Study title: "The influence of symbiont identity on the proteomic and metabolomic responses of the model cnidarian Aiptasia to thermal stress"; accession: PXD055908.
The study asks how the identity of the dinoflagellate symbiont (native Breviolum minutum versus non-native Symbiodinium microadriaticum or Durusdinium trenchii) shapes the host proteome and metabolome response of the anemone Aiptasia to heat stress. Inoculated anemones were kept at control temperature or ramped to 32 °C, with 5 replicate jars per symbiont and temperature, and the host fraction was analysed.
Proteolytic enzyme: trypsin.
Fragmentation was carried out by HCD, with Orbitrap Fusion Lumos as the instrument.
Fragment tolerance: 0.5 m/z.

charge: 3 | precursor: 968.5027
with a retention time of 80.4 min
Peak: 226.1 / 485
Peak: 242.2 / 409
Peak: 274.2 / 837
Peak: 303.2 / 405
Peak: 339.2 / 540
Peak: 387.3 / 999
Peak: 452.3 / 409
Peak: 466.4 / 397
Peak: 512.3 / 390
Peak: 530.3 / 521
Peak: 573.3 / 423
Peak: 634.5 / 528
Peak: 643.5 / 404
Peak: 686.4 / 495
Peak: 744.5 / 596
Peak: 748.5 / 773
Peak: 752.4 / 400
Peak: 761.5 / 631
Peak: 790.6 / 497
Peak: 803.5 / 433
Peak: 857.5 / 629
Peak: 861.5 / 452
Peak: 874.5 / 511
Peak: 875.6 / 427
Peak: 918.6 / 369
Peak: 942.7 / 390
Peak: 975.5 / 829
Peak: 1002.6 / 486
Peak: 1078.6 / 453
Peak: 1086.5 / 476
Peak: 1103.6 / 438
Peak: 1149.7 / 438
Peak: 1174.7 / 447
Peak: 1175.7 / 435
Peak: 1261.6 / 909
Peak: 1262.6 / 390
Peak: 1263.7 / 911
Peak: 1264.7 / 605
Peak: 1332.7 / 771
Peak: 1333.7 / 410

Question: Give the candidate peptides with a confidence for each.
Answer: {"IC[+57.0215]LLFNIGALQSQIASAQNLNSEDGVK": 0.99}

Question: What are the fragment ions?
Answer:
* 303.2 = y3
* 634.5 = y6
* 748.5 = y7
* 861.5 = y8
* 975.5 = y9
* 1103.6 = y10
* 1174.7 = y11
* 1261.6 = y12
* 1332.7 = y13
* 274.2 = b2
* 387.3 = b3
* 761.5 = b6
* 874.5 = b7
* 1002.6 = b9
* 1078.6 = b20++
* 744.5 = b6-NH3
* 1262.6 = y12 iso1
* 1333.7 = y13 iso1

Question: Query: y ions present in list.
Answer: y3, y6, y7, y8, y9, y10, y11, y12 and y13.